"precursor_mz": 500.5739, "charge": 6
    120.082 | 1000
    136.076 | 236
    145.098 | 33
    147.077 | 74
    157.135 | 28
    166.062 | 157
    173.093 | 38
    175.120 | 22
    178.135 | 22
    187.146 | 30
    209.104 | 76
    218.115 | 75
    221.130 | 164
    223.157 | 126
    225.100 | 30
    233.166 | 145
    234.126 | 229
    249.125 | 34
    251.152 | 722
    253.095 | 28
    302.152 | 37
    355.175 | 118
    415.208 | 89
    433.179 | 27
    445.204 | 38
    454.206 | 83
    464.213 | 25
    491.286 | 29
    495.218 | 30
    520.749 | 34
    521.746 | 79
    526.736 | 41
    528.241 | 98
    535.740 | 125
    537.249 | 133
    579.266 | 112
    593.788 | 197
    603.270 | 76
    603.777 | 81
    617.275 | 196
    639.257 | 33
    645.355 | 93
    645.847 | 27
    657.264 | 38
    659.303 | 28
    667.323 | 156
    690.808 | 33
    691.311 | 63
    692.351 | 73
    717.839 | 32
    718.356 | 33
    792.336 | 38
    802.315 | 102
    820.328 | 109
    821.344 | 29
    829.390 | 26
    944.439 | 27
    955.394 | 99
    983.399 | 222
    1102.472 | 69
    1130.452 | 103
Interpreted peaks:
147.08 y1
218.12 y2
355.18 y3
579.27 y5
692.35 y6
415.21 y7++
944.44 y8
537.25 y9++
593.79 y10++
667.32 y11++
717.84 y12++
251.15 b2
454.21 b8++
535.74 b9++
617.28 b10++
690.81 b11++
464.21 y8-NH3++
528.24 y9-H2O++
445.20 b8-H2O++
526.74 b9-H2O++
223.16 a2
145.10 int(AT-CO)
173.09 int(AT)
209.10 int(HA)
221.13 int(TF-CO)
225.10 int(HS)
249.13 int(TF)
253.10 int(DH)
657.26 int(PGYDHS)
120.08 immonium F
136.08 immonium Y
Peptide candidates:
* LHPGYDHSYYFIATFIEDHISHHAQ: secure
PTMs: none
Molecular formula: C140H188N36O39
Backbone bonds with an ion: 16 of 24
Observed mass: 2997.400 Da
Peptide ends: one end was not made by the enzyme
Stretches of unproven order: L1-H2, P3-S8, I12-A13, S21-H22

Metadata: Sample organism: Arabidopsis thaliana. Soluble proteins from ground 6 DAS seedlings in HEPES buffer, short SDS-PAGE, in-gel trypsin digestion; nanoLC on a 40 cm C18 column, 60 min gradient, Q Exactive HF DDA (top 30). The sample: strain: Col-0; genotype: wild type; material: seedlings (cotyledons); treatment: lincomycin; time: 6 days after sowing; extract: soluble protein fraction. The proteins were cleaved with trypsin.